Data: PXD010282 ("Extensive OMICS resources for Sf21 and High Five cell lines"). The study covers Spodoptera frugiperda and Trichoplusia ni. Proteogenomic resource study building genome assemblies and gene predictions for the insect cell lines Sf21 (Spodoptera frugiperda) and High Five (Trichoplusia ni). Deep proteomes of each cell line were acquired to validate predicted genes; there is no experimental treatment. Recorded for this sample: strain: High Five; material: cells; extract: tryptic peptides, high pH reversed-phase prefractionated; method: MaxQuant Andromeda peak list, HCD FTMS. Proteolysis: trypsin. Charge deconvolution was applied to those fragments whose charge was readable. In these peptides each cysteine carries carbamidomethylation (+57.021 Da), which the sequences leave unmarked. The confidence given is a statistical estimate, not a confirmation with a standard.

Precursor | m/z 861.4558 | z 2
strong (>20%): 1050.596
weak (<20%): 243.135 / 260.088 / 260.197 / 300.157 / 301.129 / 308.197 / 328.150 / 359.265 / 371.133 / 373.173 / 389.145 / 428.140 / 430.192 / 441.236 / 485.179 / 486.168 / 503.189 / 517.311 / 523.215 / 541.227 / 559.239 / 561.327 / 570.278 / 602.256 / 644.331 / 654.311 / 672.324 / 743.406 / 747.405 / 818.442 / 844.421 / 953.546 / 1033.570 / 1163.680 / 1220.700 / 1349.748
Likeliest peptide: SGDLEGLPPIPETAIGR
Match confidence: good, 95%
Competing matches: SGDLEGLPPIPETALGR - speculative, 5%
The sequence fits with Ile and with Leu.
PTMs: none
Molecular formula: C75H124N20O26
Theoretical neutral mass: 1720.8996 Da
Mass error: -1.5 ppm
Matched intensity: 78%
Backbone bonds with an ion: 8 of 16
Residues the ladder does not order: S1-D3, P9-I10, P11-E12, T13-R17
Assignments (best match): 243.14 int. LE; 260.09 b3; 300.16 int. LEG; 308.20 int. LPP; 328.15 int. PET; 373.17 b4; 441.24 int. IPET; 517.31 y5; 541.23 b6-H2O; 559.24 b6; 644.33 a7; 654.31 b7-H2O; 672.32 b7; 743.41 y7; 953.55 y9; 1033.57 y10-NH3; 1050.60 y10; 1163.68 y11; 1220.70 y12; 1349.75 y13